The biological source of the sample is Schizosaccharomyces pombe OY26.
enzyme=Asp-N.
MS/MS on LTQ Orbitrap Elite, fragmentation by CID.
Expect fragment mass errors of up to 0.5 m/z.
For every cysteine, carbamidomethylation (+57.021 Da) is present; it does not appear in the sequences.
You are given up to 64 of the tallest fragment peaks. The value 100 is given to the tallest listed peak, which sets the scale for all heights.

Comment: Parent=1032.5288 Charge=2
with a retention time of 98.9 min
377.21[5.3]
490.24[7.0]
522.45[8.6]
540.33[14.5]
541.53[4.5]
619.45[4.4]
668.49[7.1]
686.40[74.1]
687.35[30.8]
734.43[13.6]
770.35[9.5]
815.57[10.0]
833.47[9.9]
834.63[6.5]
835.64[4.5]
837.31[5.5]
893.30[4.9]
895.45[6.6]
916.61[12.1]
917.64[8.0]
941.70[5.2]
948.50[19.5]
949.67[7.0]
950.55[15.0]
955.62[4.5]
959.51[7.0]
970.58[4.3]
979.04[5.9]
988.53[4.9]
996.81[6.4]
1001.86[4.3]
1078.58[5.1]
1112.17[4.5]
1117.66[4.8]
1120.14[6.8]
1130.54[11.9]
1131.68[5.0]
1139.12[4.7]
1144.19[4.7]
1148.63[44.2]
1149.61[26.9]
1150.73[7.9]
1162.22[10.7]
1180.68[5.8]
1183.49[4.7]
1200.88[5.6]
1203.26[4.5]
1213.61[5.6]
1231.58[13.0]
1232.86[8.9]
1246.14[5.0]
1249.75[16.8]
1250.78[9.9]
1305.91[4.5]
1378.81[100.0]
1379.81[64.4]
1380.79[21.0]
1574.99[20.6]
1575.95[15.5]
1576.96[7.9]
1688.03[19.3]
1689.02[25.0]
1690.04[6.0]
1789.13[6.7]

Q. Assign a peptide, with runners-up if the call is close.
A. TFRTLDVDSITEPVLTEQ (confident, 99%)

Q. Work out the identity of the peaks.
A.
ion	m/z
y4	490.24
b5	619.45
y6-H2O	668.49
y6	686.40
y6 13C	687.35
b6	734.43
y7 or b7-H2O	815.57
b7	833.47
b7 13C	834.63
y8	916.61
y8 13C	917.64
b8	948.50
b8 13C	949.67
b10-H2O	1130.54
b10	1148.63
b10 13C	1149.61
y11-H2O	1213.61
y11	1231.58
b11-NH3	1232.86
b11	1249.75
b11 13C	1250.78
b12	1378.81
b12 13C	1379.81
b14	1574.99
b14 13C	1575.95
b15	1688.03
b15 13C	1689.02
b16	1789.13

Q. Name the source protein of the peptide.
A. Actin-related protein 2/3 complex subunit 5 (arc5, Q10316), residues 2 to 19.

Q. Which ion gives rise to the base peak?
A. You are looking at b12 at m/z 1378.81, which corresponds to the first 12 residues (TFRTLDVDSITE), charge 1+.

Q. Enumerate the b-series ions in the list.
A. b5, b6, b7, b8, b10, b11, b12, b14, b15 and b16.